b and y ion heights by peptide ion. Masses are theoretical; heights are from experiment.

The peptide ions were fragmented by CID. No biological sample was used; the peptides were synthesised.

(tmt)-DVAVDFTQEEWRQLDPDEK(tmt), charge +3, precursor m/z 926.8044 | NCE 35
345.197;3 = b1, 376.276;5 = y1, 444.266;2 = b2, 505.318;15 = y2, 515.303;3 = b3, 614.371;3 = b4, 620.345;1 = y3, 708.378;7 = y9++, 717.398;51 = y4, 729.398;11 = b5,
772.899;2 = y10++, 832.425;3 = y5, 837.420;3 = y11++, 853.423;4 = b12++, 876.466;7 = b6, 901.450;3 = y12++, 917.452;4 = b13++, 951.973;1 = y13++, 973.994;2 = b14++, 977.514;2 = b7,
1025.508;5 = y14++, 1031.508;100 = b15++, 1105.573;1 = b8, 1132.555;6 = y16++, 1137.547;16 = b17++, 1168.074;4 = y17++, 1202.069;2 = b18++, 1217.608;3 = y18++, 1234.615;3 = b9, 1363.658;4 = b10,
1549.737;1 = b11

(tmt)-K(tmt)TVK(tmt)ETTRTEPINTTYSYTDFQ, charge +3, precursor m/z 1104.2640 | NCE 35
587.428;7 = b1, 637.426;14 = b5++, 787.544;7 = b3, 816.524;14 = b8++, 867.048;14 = b9++, 923.378;21 = y7, 931.569;100 = b10++, 968.950;7 = y16++, 980.096;14 = b11++, 1036.638;57 = b12++,
1083.995;7 = y18++, 1093.659;7 = b13++, 1144.183;14 = b14++, 1144.802;14 = b4, 1194.707;43 = b15++, 1262.624;21 = y19++, 1276.239;86 = b16++, 1312.158;14 = y20++, 1319.755;50 = b17++, 1401.286;50 = b18++,
1449.653;14 = y12, 1451.810;21 = b19++, 1509.324;93 = b20++, 1578.696;21 = y13, 1582.858;29 = b21++

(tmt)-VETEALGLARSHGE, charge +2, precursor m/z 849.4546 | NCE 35
329.239;22 = b1, 342.141;7 = y3, 429.173;15 = y4, 458.281;74 = b2, 559.329;19 = b3, 585.274;33 = y5, 635.372;52 = b10++, 656.311;30 = y6, 678.888;22 = b11++, 685.339;4 = y13++,
688.371;78 = b4, 747.417;100 = b12++, 759.409;74 = b5, 769.395;19 = y7, 775.928;85 = b13++, 826.417;100 = y8, 872.493;52 = b6, 929.514;26 = b7, 939.501;33 = y9, 1010.538;85 = y10,
1042.598;37 = b8, 1113.635;26 = b9, 1139.580;26 = y11, 1240.628;89 = y12, 1269.736;19 = b10, 1356.768;11 = b11, 1369.671;89 = y13